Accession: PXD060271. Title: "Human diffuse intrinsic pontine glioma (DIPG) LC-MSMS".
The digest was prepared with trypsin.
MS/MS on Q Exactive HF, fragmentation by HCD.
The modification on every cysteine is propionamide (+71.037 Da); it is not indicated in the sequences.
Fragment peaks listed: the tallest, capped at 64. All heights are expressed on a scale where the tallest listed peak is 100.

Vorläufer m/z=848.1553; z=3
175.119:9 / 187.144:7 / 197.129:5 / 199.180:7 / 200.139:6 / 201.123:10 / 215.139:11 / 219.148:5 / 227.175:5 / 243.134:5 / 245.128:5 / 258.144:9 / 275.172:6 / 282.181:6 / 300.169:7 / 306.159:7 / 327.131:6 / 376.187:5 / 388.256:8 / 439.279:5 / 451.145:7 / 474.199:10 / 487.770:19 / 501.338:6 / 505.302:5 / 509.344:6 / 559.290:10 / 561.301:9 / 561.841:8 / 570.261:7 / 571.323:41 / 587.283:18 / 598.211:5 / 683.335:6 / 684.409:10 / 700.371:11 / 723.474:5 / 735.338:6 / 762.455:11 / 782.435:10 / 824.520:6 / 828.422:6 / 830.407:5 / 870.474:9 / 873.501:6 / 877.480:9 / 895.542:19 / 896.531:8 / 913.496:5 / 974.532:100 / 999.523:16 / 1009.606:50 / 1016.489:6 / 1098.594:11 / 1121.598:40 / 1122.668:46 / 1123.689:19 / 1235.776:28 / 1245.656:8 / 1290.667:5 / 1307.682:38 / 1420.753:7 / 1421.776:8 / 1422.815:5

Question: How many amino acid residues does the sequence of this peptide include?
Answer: Peptide length = 22 residues.

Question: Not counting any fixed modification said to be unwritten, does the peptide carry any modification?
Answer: No.

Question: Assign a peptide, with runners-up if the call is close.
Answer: KVPAITLTANIIWFPDNFLIQK, probability 0.99

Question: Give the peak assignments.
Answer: internal-IT-CO = 187.144; internal-VP = 197.129; internal-II-CO = 199.180; internal-IT = 215.139; internal-II = 227.175; internal-FP = 245.128; y2-NH3 = 258.144; y2 = 275.172; internal-PAI = 282.181; internal-IW = 300.169; internal-PDN = 327.131; y3 = 388.256; b9-H2O^2 = 439.279; internal-FPDN = 474.199; y8^2 = 487.770; y4 = 501.338; b10^2 = 505.302; b5 = 509.344; y9^2 = 561.301; b11^2 = 561.841; internal-PDNFL = 587.283; internal-PDNFLI = 700.371; b7 = 723.474; y6 = 762.455; b8 = 824.520; y7 = 877.480; y8 = 974.532; b10 = 1009.606; y9 = 1121.598; b11 = 1122.668; b12 = 1235.776; y10-NH3 = 1290.667; y10 = 1307.682; y11 = 1420.753

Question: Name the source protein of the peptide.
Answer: WASH complex subunit 4 (WASHC4, Q2M389), residues 346 to 367.

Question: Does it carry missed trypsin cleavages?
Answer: Missed cleavages: 1; C-terminal to K1.

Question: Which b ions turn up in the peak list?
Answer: b5, b7, b8, b10, b11 and b12.

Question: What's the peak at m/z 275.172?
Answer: The ion observed at m/z 275.172 is y2. It represents the last 2 residues (QK), charge 1+.